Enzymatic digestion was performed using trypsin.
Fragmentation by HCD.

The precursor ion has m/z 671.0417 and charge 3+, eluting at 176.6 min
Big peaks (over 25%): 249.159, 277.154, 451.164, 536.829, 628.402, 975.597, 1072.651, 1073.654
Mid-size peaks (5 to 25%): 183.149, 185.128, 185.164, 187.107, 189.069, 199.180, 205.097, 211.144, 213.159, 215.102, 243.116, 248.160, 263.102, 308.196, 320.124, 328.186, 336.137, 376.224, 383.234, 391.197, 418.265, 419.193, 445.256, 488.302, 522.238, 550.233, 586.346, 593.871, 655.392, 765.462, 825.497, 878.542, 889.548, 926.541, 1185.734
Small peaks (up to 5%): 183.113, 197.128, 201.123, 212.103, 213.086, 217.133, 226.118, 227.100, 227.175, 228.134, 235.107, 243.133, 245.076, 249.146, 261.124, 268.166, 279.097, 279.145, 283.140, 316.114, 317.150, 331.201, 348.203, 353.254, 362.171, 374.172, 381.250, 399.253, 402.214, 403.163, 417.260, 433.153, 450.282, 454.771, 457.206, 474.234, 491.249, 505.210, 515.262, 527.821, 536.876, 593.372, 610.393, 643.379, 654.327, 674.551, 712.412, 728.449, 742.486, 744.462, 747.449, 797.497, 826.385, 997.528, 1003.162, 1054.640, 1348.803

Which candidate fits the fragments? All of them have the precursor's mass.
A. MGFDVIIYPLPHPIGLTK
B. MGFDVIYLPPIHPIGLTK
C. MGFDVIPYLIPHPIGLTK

B fits best. Looking at matched b and y ions, we get 14 for A, 18 for B and 12 for C.

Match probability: 99%
Ions assigned:
248.160,y2
418.265,y4
628.402,y6
765.462,y7
383.234,y7^2
878.542,y8
975.597,y9
488.302,y9^2
1072.651,y10
536.829,y10^2
1185.734,y11
593.372,y11^2
1348.803,y12
189.069,b2
336.137,b3
451.164,b4
550.233,b5
826.385,b7
201.123,y4-NH3^2
610.393,y6-H2O
747.449,y7-H2O
1054.640,y10-H2O
527.821,y10-H2O^2
433.153,b4-H2O
522.238,a5
183.149,int(LP-CO)
185.164,int(VI-CO)
187.107,int(DV-CO)
205.097,int(GF)
211.144,int(LP)
213.159,int(VI)
215.102,int(DV)
235.107,int(FD-CO)
249.159,int(IY-CO)
263.102,int(FD)
268.166,int(PIG)
277.154,int(IY)
308.196,int(LPP)
320.124,int(GFD)
328.186,int(DVI)
348.203,int(PIH)
362.171,int(FDV)
376.224,int(VIY)
381.250,int(PIGL)
419.193,int(GFDV)
445.256,int(PPIH)
491.249,int(DVIY)
655.392,int(PPIHPI)
1073.654,y10 isotope